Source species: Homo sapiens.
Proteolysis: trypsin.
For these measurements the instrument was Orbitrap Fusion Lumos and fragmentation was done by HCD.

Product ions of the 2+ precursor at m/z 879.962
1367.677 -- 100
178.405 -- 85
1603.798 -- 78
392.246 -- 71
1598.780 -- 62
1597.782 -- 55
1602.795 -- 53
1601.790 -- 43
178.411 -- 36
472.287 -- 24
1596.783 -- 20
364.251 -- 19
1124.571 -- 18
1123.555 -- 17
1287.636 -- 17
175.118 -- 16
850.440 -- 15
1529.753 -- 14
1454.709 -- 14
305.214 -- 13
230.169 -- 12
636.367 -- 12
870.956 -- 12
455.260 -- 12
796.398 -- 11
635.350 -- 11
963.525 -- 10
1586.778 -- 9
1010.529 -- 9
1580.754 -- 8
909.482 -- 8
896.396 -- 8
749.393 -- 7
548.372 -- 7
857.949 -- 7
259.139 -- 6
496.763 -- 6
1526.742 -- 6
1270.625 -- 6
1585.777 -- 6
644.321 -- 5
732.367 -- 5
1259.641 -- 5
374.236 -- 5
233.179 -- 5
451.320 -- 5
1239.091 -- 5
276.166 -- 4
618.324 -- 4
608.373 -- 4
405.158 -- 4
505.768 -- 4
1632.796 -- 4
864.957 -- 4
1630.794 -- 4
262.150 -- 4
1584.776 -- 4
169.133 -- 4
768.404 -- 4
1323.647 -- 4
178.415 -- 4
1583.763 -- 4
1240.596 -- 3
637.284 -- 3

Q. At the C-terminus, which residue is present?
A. Residue: arginine (R).

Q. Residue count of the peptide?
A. A total of 12 residues.

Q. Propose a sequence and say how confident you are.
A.
  [TMTpro]-SPFC[Carbamidomethyl]LTNYPVTR [almost certain, 99%]

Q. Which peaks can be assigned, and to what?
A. 175.118 y1 | 276.166 y2 | 472.287 y4 | 635.350 y5 | 749.393 y6 | 850.440 y7 | 963.525 y8 | 1123.555 y9 | 1270.625 y10 | 1367.677 y11 | 392.246 b1 | 636.367 b3 | 796.398 b4 | 909.482 b5 | 1010.529 b6 | 1124.571 b7 | 1287.636 b8 | 259.139 y2-NH3 | 455.260 y4-NH3 | 618.324 y5-NH3 | 732.367 y6-NH3 | 364.251 a1 | 608.373 a3 | 768.404 a4 | 1259.641 a8 | 870.956 precursor-H2O++ | 405.158 internal PFC[Carbamidomethyl] | 305.214 whole tag

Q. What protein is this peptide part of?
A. Post-GPI attachment to proteins factor 6 (PGAP6, Q9HCN3), residues 347 to 358.

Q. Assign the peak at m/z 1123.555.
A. m/z 1123.555, ion y9, the last 9 residues (CLTNYPVTR), charge 1+.

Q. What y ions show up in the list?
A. y1, y2, y4, y5, y6, y7, y8, y9, y10 and y11.